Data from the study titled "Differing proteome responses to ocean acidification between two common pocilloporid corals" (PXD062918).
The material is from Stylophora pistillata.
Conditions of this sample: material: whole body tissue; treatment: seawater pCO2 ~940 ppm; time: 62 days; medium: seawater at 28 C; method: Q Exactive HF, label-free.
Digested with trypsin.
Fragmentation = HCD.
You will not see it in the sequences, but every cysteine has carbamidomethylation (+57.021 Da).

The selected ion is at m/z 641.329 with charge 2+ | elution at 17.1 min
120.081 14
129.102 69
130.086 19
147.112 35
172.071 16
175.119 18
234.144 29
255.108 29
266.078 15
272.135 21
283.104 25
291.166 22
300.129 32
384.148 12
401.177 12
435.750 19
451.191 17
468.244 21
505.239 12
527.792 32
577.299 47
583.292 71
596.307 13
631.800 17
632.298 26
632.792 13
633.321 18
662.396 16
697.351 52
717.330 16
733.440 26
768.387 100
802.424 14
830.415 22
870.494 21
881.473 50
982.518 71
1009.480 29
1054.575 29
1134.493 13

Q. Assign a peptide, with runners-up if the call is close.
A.
1) NGQTLSTQSFAK, very likely

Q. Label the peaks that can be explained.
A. imm(F) at 120.081, y1-18 at 129.102, y1-17 at 130.086, y1 at 147.112, b2 at 172.071, a3 at 272.135, b3-17 at 283.104, b3 at 300.129, b4-17 at 384.148, b4 at 401.177, y7 at 768.387, y8 at 881.473, y9 at 982.518

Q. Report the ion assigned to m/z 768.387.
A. The peak at m/z 768.387 is y7: the last 7 residues (STQSFAK), charge 1+.

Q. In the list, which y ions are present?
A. y1, y7, y8 and y9.

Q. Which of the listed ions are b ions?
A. b2, b3 and b4.

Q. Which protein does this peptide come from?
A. Protein DD3-3 (DD3-3, A0A2B4SL13), residues 160 to 171.